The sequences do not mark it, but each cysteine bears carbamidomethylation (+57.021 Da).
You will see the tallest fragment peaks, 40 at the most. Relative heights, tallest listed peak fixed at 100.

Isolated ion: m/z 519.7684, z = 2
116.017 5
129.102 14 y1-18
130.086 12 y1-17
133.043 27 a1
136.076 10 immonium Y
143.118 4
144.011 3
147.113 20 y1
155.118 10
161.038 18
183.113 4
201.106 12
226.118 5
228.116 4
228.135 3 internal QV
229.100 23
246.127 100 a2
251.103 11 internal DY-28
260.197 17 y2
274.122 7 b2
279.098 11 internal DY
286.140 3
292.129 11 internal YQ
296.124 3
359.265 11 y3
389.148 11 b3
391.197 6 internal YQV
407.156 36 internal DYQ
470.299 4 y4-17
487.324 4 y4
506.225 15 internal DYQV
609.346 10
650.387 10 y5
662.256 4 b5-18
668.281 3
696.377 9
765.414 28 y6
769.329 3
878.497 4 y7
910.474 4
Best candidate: CIDYQVLK
Posterior probability: 99%
Molecular formula: C46H75N11O14S
Theoretical neutral mass: 1037.5216 Da
Error: +0.7 ppm
Share of listed intensity explained: 75%
Cleavages seen: 7 of 7
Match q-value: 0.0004
Measured neutral mass: 1037.522 Da
Residues whose order the peaks leave open: none

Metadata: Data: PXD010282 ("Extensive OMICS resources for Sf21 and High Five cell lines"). The study's record names Spodoptera frugiperda and Trichoplusia ni. Conditions of this sample: strain: Sf21; material: cells; extract: tryptic peptides, high pH reversed-phase prefractionated; method: MaxQuant Andromeda peak list, HCD FTMS. Enzyme used for proteolysis: trypsin. These are deconvoluted peaks, so an ion of higher charge, the precursor included, can appear at its 1+ m/z.